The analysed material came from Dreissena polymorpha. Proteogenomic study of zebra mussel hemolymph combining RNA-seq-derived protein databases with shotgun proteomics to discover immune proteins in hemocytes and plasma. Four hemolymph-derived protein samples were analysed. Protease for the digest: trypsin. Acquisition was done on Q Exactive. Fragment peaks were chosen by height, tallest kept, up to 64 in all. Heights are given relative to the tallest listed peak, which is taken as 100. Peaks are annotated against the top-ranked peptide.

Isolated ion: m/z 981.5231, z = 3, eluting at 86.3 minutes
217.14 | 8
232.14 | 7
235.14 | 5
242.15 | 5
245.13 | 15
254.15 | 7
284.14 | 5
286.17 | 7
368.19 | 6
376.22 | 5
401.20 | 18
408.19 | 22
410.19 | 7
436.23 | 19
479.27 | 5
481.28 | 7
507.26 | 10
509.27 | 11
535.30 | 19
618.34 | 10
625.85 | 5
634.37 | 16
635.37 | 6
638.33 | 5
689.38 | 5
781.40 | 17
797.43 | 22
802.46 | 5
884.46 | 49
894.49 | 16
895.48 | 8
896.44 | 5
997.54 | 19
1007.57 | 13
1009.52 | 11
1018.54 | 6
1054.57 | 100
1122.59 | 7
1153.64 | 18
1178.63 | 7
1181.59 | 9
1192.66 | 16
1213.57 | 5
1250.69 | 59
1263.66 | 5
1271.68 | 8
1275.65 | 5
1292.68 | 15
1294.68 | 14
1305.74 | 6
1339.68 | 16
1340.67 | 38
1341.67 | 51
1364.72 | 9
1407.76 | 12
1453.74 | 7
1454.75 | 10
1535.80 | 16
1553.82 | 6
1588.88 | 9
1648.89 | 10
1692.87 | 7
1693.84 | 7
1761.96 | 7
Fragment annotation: y2 at 232.14; int. QL at 242.15; int. PVG at 254.15; b3 at 286.17; int. PAAQ at 368.19; b4 at 401.20; y4 at 436.23; int. PAAQL at 481.28; y5 at 535.30; int. PAAQLH at 618.34; y12 2+ at 625.85; y6 at 634.37; b15-NH3 2+ at 781.40; y7 at 797.43; y8 at 884.46; b17 2+ at 895.48; y9 at 997.54; b10 at 1018.54; y10 at 1054.57; y11 at 1153.64; y22-H2O 2+ at 1178.63; b11 at 1181.59; y12 at 1250.69; y24 2+ at 1271.68; b12 at 1294.68; y13 at 1364.72; b13 at 1407.76; y15 at 1535.80; y16 at 1648.89; b16 at 1692.87; y17 at 1761.96
Best candidate: TALDPAAQLHYILGNNPVGLSYVVGFGR
Probability: 0.99
PTMs: none; Precursor mass error: +0.8 ppm; Explained intensity: 59%; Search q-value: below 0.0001; Species: Dreissena polymorpha; Measured neutral mass: 2941.547 Da; Order taken from the database: T1-L3, P5-H10, G14-N15, G25-F26, G27-R28